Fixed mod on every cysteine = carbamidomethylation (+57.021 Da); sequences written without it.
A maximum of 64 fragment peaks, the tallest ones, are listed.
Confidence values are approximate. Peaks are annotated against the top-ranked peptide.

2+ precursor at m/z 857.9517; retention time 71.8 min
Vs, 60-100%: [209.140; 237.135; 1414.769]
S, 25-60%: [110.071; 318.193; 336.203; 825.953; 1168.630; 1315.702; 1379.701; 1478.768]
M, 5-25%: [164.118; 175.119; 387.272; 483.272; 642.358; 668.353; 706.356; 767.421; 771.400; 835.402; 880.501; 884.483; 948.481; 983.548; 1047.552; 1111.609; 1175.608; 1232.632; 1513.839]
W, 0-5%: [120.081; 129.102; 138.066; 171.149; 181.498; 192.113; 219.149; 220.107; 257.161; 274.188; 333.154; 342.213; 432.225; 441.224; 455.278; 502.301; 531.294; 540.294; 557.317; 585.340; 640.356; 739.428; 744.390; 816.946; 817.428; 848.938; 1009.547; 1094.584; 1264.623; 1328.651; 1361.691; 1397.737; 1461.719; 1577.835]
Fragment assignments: 175.119 -> y1 | 274.188 -> y2 | 387.272 -> y3 | 502.301 -> y4 | 706.356 -> y6 | 835.402 -> y7 | 948.481 -> y8 | 1047.552 -> y9 | 1175.608 -> y10 | 1232.632 -> y11 | 1379.701 -> y12 | 1478.768 -> y13 | 1577.835 -> y14 | 237.135 -> b2 | 336.203 -> b3 | 483.272 -> b4 | 540.294 -> b5 | 668.353 -> b6 | 767.421 -> b7 | 880.501 -> b8 | 1009.547 -> b9 | 257.161 -> y2-17 | 585.340 -> y5-64 | 642.358 -> y6-64 | 771.400 -> y7-64 | 884.483 -> y8-64 | 983.548 -> y9-64 | 1111.609 -> y10-64 | 1168.630 -> y11-64 | 1315.702 -> y12-64 | 1361.691 -> y12-18 | 1414.769 -> y13-64 | 1513.839 -> y14-64 | 318.193 -> b3-18 | 209.140 -> a2 | 455.278 -> a4 | 640.356 -> a6 | 739.428 -> a7 | 825.953 -> precursor-64^2+ | 333.154 -> FGQ internal | 432.225 -> VFGQ internal | 110.071 -> imm(H) | 120.081 -> imm(F)
What it could be:
1. HVVFGQVLEGM[Oxidation]DIVR: very strong
Mods: oxidation on M11; Molecular formula: C76H123N21O22S; Intensity explained: 94%; Cleavages seen: 13 of 14; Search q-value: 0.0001; Source protein: Peptidyl-prolyl cis-trans isomerase (KIW84_066604, A0A9D5ABT5); Organism: Pisum sativum; Order not shown by the fragments: G10-M11

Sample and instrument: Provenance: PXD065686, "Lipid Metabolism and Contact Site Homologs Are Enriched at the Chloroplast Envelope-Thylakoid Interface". Species: Lathyrus oleraceus. Conditions of this sample: material: chloroplast membrane fraction; extract: sucrose gradient membrane fraction, in-gel tryptic digest. enzyme=trypsin. Data were collected on Orbitrap Eclipse.